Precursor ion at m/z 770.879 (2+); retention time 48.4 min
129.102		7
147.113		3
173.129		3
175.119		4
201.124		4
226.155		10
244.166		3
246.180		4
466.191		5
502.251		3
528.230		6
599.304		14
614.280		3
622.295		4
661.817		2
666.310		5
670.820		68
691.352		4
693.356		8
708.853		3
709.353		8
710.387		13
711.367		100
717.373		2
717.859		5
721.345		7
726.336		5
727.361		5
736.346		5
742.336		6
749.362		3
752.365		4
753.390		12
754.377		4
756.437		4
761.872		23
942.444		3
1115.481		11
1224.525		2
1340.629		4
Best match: VTPKGESDQPPEEK (secure, 99%)
Chemical formula: C65H105N17O26; Monoisotopic mass: 1539.7417 Da; Share of listed intensity explained: 47%; Backbone bonds with an ion: 8 of 13; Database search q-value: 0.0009; Observed mass: 1539.743 Da; Order taken from the database: G5-D8, P11-E13
Annotated peaks: 129.102 y1-18, 147.113 y1, 173.129 a2, 201.124 b2, 226.155 internal PK, 502.251 y4, 599.304 y5, 614.280 internal PKGESD, 622.295 y11^2+, 661.817 y12-18^2+, 670.820 y12^2+, 709.353 y6-18, 721.345 y13^2+, 727.361 y6, 761.872 precursor-18^2+, 942.444 b9, 1115.481 y10, 1340.629 y12

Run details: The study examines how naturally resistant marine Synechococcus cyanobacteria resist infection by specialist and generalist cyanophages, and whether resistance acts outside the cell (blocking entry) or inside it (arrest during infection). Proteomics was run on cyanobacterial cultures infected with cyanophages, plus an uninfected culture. Recorded for this sample: organism: Synechococcus; treatment: cyanophage infection. Protein cleavage by trypsin. The peptide ions were fragmented by HCD; the mass spectrometer was Q Exactive.